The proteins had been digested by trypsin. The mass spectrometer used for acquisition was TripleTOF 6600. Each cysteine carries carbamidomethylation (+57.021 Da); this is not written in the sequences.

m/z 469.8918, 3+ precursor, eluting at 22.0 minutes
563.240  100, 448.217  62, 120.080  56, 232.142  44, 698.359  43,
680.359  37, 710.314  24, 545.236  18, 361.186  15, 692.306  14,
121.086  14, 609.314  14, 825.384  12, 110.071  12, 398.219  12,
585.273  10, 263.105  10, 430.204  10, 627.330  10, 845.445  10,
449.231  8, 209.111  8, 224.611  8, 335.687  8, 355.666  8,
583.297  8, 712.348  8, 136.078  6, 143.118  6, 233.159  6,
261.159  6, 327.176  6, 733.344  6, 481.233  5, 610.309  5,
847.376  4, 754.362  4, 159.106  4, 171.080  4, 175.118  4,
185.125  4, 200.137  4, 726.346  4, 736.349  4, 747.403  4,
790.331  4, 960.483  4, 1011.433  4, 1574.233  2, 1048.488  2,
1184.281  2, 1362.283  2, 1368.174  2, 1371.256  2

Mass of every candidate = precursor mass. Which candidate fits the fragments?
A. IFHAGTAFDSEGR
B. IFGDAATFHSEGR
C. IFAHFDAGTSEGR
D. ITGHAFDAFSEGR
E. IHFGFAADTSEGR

IFHAGTAFDSEGR, candidate A.

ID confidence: near certain, 99%
Fragment ions: 175.12 y1, 232.14 y2, 361.19 y3, 448.22 y4, 224.61 y4(2+), 563.24 y5, 710.31 y6, 355.67 y6(2+), 261.16 b2, 398.22 b3, 627.33 b6, 698.36 b7, 845.45 b8, 430.20 y4-H2O, 545.24 y5-H2O, 692.31 y6-H2O, 609.31 b6-H2O, 680.36 b7-H2O, 263.11 int FD, 110.07 imm. H, 120.08 imm. F